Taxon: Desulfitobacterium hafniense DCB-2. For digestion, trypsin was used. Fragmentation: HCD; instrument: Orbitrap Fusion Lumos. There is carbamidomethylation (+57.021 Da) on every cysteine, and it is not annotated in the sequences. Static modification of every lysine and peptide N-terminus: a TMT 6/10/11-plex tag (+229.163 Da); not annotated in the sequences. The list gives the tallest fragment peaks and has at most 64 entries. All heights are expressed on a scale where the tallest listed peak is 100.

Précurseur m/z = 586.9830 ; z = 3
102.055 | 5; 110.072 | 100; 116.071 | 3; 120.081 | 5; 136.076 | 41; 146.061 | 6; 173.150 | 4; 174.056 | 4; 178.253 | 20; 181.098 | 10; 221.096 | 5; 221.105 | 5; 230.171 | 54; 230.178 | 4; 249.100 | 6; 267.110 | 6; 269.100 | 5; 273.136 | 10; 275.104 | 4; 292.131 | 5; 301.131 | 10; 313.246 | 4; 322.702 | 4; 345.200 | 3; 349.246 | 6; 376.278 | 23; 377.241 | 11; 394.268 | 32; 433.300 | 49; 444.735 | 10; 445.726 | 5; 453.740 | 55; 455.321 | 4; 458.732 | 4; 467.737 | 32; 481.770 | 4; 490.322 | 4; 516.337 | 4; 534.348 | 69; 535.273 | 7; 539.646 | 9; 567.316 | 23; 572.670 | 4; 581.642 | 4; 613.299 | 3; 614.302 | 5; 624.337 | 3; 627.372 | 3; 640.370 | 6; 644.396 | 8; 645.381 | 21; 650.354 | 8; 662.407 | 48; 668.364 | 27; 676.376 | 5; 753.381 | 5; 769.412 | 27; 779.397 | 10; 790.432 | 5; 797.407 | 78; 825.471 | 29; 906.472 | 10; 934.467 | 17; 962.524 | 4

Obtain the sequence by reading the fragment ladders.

The precursor is at m/z 586.9830, its charge is 3+, and its neutral mass is 1757.927 Da.

y series read C-terminus first; origin at water plus a proton (19.018):
y1 376.278: +357.260 = K(+229.16)
y2 433.300: +57.022 = G
y3 534.348: +101.048 = T
y4 662.407: +128.059 = Q
y5 825.471: +163.064 = Y
y6 962.524: +137.053 = H
Intact peptide (MH+) less the final y ion: 796.41 = a gap of unknown composition

The b series goes from the N-terminus, and its starting value is a proton (1.007):
b1 377.241: +376.234 = F with the terminal +229.16
b2 567.316: +190.075 = W(+3.99)
b3 668.364: +101.048 = T
b4 797.407: +129.043 = E
b5 934.467: +137.060 = H

Matched to FW[Trp->Kynurenin]TEHYQTGK, 1757.914 Da calc.

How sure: strong
Identified fragments:
| m/z | ion |
|---|---|
| 376.278 | y1 |
| 433.300 | y2 |
| 534.348 | y3 |
| 662.407 | y4 |
| 825.471 | y5 |
| 962.524 | y6 |
| 481.770 | y6++ |
| 377.241 | b1 |
| 567.316 | b2 |
| 668.364 | b3 |
| 797.407 | b4 |
| 934.467 | b5 |
| 467.737 | b5++ |
| 613.299 | b7++ |
| 516.337 | y3-H2O |
| 644.396 | y4-H2O |
| 645.381 | y4-NH3 |
| 322.702 | y4-H2O++ |
| 650.354 | b3-H2O |
| 779.397 | b4-H2O |
| 458.732 | b5-H2O++ |
| 349.246 | a1 |
| 640.370 | a3 |
| 769.412 | a4 |
| 906.472 | a5 |
| 249.100 | int. EH-H2O |
| 267.110 | int. EH |
| 273.136 | int. HY-CO |
| 292.131 | int. W[Trp->Kynurenin]T |
| 301.131 | int. HY |
| 102.055 | Imm-E |
| 110.072 | Imm-H |
| 120.081 | Imm-F |
| 136.076 | Imm-Y |
| 230.171 | tag ion |